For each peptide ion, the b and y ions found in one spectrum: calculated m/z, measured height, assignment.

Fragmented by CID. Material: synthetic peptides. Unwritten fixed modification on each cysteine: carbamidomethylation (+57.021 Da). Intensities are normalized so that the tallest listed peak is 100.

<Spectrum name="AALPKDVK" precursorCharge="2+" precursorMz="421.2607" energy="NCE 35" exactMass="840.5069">
<peakList>
<peak mz="143.081" intensity="1" assignment="b2"/>
<peak mz="147.113" intensity="7" assignment="y1"/>
<peak mz="246.181" intensity="78" assignment="y2"/>
<peak mz="256.166" intensity="3" assignment="b3"/>
<peak mz="350.224" intensity="8" assignment="y6 2+"/>
<peak mz="385.742" intensity="2" assignment="y7 2+"/>
<peak mz="481.313" intensity="1" assignment="b5"/>
<peak mz="586.356" intensity="20" assignment="y5"/>
<peak mz="596.340" intensity="100" assignment="b6"/>
<peak mz="695.409" intensity="6" assignment="b7"/>
<peak mz="699.440" intensity="3" assignment="y6"/>
</peakList>
</Spectrum>

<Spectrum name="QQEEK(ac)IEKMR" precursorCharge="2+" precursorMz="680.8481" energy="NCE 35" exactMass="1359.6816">
<peakList>
<peak mz="257.124" intensity="8" assignment="b2"/>
<peak mz="306.159" intensity="28" assignment="y2"/>
<peak mz="386.167" intensity="16" assignment="b3"/>
<peak mz="399.703" intensity="7" assignment="b6 2+"/>
<peak mz="423.747" intensity="27" assignment="y6 2+"/>
<peak mz="434.254" intensity="100" assignment="y3"/>
<peak mz="464.225" intensity="10" assignment="b7 2+"/>
<peak mz="488.268" intensity="25" assignment="y7 2+"/>
<peak mz="515.210" intensity="18" assignment="b4"/>
<peak mz="528.272" intensity="3" assignment="b8 2+"/>
<peak mz="552.790" intensity="36" assignment="y8 2+"/>
<peak mz="563.297" intensity="74" assignment="y4"/>
<peak mz="593.792" intensity="7" assignment="b9 2+"/>
<peak mz="616.819" intensity="18" assignment="y9 2+"/>
<peak mz="676.381" intensity="19" assignment="y5"/>
<peak mz="685.315" intensity="4" assignment="b5"/>
<peak mz="798.399" intensity="10" assignment="b6"/>
<peak mz="846.487" intensity="52" assignment="y6"/>
<peak mz="927.442" intensity="22" assignment="b7"/>
<peak mz="975.529" intensity="46" assignment="y7"/>
<peak mz="1055.537" intensity="5" assignment="b8"/>
<peak mz="1104.572" intensity="65" assignment="y8"/>
<peak mz="1186.577" intensity="13" assignment="b9"/>
<peak mz="1232.630" intensity="2" assignment="y9"/>
</peakList>
</Spectrum>

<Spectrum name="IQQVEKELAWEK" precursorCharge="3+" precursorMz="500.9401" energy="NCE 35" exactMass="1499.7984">
<peakList>
<peak mz="242.150" intensity="27" assignment="b2"/>
<peak mz="276.155" intensity="4" assignment="y2"/>
<peak mz="323.682" intensity="3" assignment="y5 2+"/>
<peak mz="363.711" intensity="1" assignment="b6 2+"/>
<peak mz="370.208" intensity="8" assignment="b3"/>
<peak mz="428.232" intensity="20" assignment="b7 2+"/>
<peak mz="452.250" intensity="15" assignment="y7 2+"/>
<peak mz="462.235" intensity="15" assignment="y3"/>
<peak mz="469.277" intensity="6" assignment="b4"/>
<peak mz="484.774" intensity="7" assignment="b8 2+"/>
<peak mz="516.772" intensity="3" assignment="y8 2+"/>
<peak mz="520.293" intensity="4" assignment="b9 2+"/>
<peak mz="533.272" intensity="38" assignment="y4"/>
<peak mz="566.306" intensity="14" assignment="y9 2+"/>
<peak mz="598.320" intensity="7" assignment="b5"/>
<peak mz="613.332" intensity="4" assignment="b10 2+"/>
<peak mz="630.335" intensity="100" assignment="y10 2+"/>
<peak mz="646.356" intensity="17" assignment="y5"/>
<peak mz="677.854" intensity="6" assignment="b11 2+"/>
<peak mz="694.364" intensity="80" assignment="y11 2+"/>
<peak mz="726.414" intensity="3" assignment="b6"/>
<peak mz="775.398" intensity="10" assignment="y6"/>
<peak mz="855.457" intensity="8" assignment="b7"/>
<peak mz="903.493" intensity="1" assignment="y7"/>
</peakList>
</Spectrum>

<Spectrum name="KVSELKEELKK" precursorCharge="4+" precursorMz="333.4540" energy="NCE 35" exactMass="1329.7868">
<peakList>
<peak mz="130.102" intensity="3" assignment="y3 3+"/>
<peak mz="147.113" intensity="3" assignment="y1"/>
<peak mz="194.650" intensity="34" assignment="y3 2+"/>
<peak mz="259.171" intensity="1" assignment="y4 2+"/>
<peak mz="275.208" intensity="3" assignment="y2"/>
<peak mz="296.524" intensity="100" assignment="y7 3+"/>
<peak mz="315.203" intensity="7" assignment="b3"/>
<peak mz="323.692" intensity="2" assignment="y5 2+"/>
<peak mz="368.548" intensity="10" assignment="y9 3+"/>
<peak mz="388.292" intensity="6" assignment="y3"/>
<peak mz="395.568" intensity="7" assignment="b10 3+"/>
<peak mz="401.571" intensity="17" assignment="y10 3+"/>
<peak mz="444.245" intensity="8" assignment="b4"/>
<peak mz="472.258" intensity="6" assignment="b8 2+"/>
<peak mz="508.803" intensity="3" assignment="y8 2+"/>
<peak mz="552.319" intensity="12" assignment="y9 2+"/>
<peak mz="557.329" intensity="3" assignment="b5"/>
</peakList>
</Spectrum>

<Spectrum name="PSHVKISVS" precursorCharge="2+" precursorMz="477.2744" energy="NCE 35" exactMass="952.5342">
<peakList>
<peak mz="185.092" intensity="3" assignment="b2"/>
<peak mz="205.118" intensity="4" assignment="y2"/>
<peak mz="211.113" intensity="2" assignment="b4 2+"/>
<peak mz="292.150" intensity="2" assignment="y3"/>
<peak mz="316.703" intensity="1" assignment="y6 2+"/>
<peak mz="322.151" intensity="6" assignment="b3"/>
<peak mz="331.703" intensity="2" assignment="b6 2+"/>
<peak mz="375.219" intensity="10" assignment="b7 2+"/>
<peak mz="385.232" intensity="66" assignment="y7 2+"/>
<peak mz="405.234" intensity="3" assignment="y4"/>
<peak mz="421.219" intensity="44" assignment="b4"/>
<peak mz="424.753" intensity="100" assignment="b8 2+"/>
<peak mz="428.748" intensity="25" assignment="y8 2+"/>
<peak mz="533.329" intensity="11" assignment="y5"/>
<peak mz="549.314" intensity="4" assignment="b5"/>
<peak mz="632.398" intensity="15" assignment="y6"/>
<peak mz="662.398" intensity="11" assignment="b6"/>
<peak mz="749.430" intensity="5" assignment="b7"/>
<peak mz="769.457" intensity="7" assignment="y7"/>
<peak mz="848.499" intensity="9" assignment="b8"/>
<peak mz="856.489" intensity="7" assignment="y8"/>
</peakList>
</Spectrum>

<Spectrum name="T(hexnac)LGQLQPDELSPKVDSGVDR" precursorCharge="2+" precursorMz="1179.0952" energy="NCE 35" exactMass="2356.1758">
<peakList>
<peak mz="446.236" intensity="2" assignment="y4"/>
<peak mz="530.275" intensity="2" assignment="y10 2+"/>
<peak mz="533.268" intensity="66" assignment="y5"/>
<peak mz="648.295" intensity="19" assignment="y6"/>
<peak mz="651.338" intensity="2" assignment="y12 2+"/>
<peak mz="708.852" intensity="2" assignment="y13 2+"/>
<peak mz="747.363" intensity="8" assignment="y7"/>
<peak mz="757.378" intensity="4" assignment="y14 2+"/>
<peak mz="821.408" intensity="5" assignment="y15 2+"/>
<peak mz="877.950" intensity="5" assignment="y16 2+"/>
<peak mz="912.965" intensity="2" assignment="b15 2+"/>
<peak mz="941.979" intensity="3" assignment="y17 2+"/>
<peak mz="956.481" intensity="2" assignment="b16 2+"/>
<peak mz="970.490" intensity="47" assignment="y18 2+"/>
<peak mz="972.511" intensity="36" assignment="y9"/>
<peak mz="1027.032" intensity="3" assignment="y19 2+"/>
<peak mz="1034.526" intensity="1" assignment="b18 2+"/>
<peak mz="1056.521" intensity="4" assignment="b8"/>
<peak mz="1059.543" intensity="38" assignment="y10"/>
<peak mz="1301.670" intensity="45" assignment="y12"/>
<peak mz="1416.697" intensity="3" assignment="y13"/>
<peak mz="1513.749" intensity="100" assignment="y14"/>
<peak mz="1641.808" intensity="6" assignment="y15"/>
<peak mz="1709.896" intensity="5" assignment="b14"/>
<peak mz="1754.892" intensity="6" assignment="y16"/>
<peak mz="1824.923" intensity="22" assignment="b15"/>
</peakList>
</Spectrum>